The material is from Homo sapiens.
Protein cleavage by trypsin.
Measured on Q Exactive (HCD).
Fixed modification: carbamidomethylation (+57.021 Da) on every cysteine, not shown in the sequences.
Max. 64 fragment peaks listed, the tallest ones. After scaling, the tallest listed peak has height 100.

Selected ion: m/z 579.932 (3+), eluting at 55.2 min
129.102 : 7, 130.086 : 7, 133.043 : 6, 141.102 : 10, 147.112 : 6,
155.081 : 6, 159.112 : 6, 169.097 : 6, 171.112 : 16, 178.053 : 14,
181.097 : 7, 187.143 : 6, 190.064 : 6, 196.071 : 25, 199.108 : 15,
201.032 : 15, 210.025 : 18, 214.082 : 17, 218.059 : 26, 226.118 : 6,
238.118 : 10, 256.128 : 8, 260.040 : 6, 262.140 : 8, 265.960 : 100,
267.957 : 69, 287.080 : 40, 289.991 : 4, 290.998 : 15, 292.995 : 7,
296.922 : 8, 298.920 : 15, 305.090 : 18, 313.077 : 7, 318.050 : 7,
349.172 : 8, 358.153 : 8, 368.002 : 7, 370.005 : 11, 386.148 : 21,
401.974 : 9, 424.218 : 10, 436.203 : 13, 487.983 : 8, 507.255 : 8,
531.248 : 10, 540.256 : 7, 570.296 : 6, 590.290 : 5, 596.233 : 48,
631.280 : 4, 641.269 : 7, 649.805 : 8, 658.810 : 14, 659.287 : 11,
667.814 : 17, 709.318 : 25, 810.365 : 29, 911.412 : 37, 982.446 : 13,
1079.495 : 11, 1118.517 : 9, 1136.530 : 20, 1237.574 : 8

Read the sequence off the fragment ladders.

Precursor m/z = 579.932, charge = 3+, neutral mass = 1736.774 Da.

Beginning at water plus a proton (19.018), read the y ions from the C-terminus:
y1 147.112: +128.094 = K
y2 262.140: +115.028 = D
y3 349.172: +87.032 = S
y4 436.203: +87.031 = S
y5 596.233: +160.030 = C(+57.02)
y6 709.318: +113.085 = L/I
y7 810.365: +101.047 = T
y8 911.412: +101.047 = T
y9 982.446: +71.034 = A
y10 1079.495: +97.049 = P
y11 1136.530: +57.035 = G
y12 1237.574: +101.044 = T
Last y -> MH+ (whole peptide): 500.21 = a stretch that the mass alone does not identify

b series | from N-terminus | start H+ (1.007):
b2 218.059: +217.052 = tentatively C(+57.02) + G, order unknown
b3 305.090: +87.031 = S
b? 659.287: +354.197 = a stretch that the mass alone does not identify

The complement of y 1237.574 lies 196.12 from b 305.090: tentatively P + V, order unknown

These singly charged ions give only part of the sequence: <gap 217.052>S<gap 196.12>TGPATTLCSSDK. Read L as L or I.

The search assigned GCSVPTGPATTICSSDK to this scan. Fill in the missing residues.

- GC[Carbamidomethyl]: calculated 217.052, observed 217.052
- VP: calculated 196.121, observed 196.12
Calculated mass 1736.771 Da; observed 1736.774 Da.

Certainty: secure, 99%
Fragment ions: {"129.102": "y1-H2O+", "130.086": "y1-NH3+", "133.043": "imm. C(cam)", "141.102": "internal-PA-CO", "147.112": "y1+", "155.081": "internal-GP", "169.097": "internal-PA", "171.112": "internal-PT-CO", "181.097": "internal-PT-H2O", "190.064": "a2+", "199.108": "internal-PT", "218.059": "b2+", "226.118": "internal-GPA", "238.118": "internal-PTG-H2O", "256.128": "internal-PTG", "262.140": "y2+", "287.080": "b3-H2O+", "305.090": "b3+", "349.172": "y3+", "386.148": "b4-H2O+", "424.218": "internal-PTGPA", "436.203": "y4+", "531.248": "y10-H2O++", "540.256": "y10++", "596.233": "y5+", "641.269": "b7-H2O+", "658.810": "y13-H2O++", "659.287": "b7+", "667.814": "y13++", "709.318": "y6+", "810.365": "y7+", "911.412": "y8+", "982.446": "y9+", "1079.495": "y10+", "1118.517": "y11-H2O+", "1136.530": "y11+", "1237.574": "y12+"}